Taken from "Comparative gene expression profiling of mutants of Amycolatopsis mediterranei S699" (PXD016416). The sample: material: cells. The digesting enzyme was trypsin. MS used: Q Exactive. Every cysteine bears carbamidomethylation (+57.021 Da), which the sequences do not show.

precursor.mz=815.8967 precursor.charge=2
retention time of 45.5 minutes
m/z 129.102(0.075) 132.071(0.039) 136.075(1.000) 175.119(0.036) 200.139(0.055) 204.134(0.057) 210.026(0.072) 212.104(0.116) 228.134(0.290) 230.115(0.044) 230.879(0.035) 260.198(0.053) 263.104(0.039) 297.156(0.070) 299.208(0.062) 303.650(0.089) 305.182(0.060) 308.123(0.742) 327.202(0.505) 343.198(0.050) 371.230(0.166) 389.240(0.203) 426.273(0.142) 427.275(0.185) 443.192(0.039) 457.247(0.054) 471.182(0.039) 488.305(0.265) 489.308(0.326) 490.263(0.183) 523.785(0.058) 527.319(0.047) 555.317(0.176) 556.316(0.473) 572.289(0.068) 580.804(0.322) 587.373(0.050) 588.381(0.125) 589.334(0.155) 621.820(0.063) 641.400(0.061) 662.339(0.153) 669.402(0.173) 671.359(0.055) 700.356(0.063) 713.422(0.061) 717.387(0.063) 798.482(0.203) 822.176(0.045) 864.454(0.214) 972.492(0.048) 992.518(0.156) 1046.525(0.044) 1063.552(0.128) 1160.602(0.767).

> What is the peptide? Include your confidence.
SGYYPAQFQVGQTGK (almost certain)

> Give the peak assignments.
- y2 +GK, 204.134
- y3 +T, 305.182
- y5 +GQ, 490.263
- y6 +V, 589.334
- y7 +Q, 717.387
- y8 +F, 864.454
- y9 +Q, 992.518
- y10 +A, 1063.552
- y11 +P, 1160.602
- y11²⁺, 580.804
- y12²⁺ +Y, 662.339
- b3 +SGY, 308.123
- b4 +Y, 471.182
- y1-H2O, 129.102
- y7-NH3, 700.356
- y10-NH3, 1046.525
- y11-NH3²⁺, 572.289
- a4, 443.192
- int QV-CO, 200.139
- int QT-H2O, 212.104
- int QV, 228.134
- int QT, 230.115
- int PAQ, 297.156
- Y immonium, 136.075

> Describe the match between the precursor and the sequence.
Expected m/z 815.8966; deviation +0.1 ppm.

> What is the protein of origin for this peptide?
Electron transfer flavoprotein alpha subunit (RAM_08405, A0A9R0NT91), residues 238 to 252.

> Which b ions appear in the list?
b3 and b4.

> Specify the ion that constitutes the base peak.
Ion Y immonium is the peak at m/z 136.075: the immonium ion of tyrosine.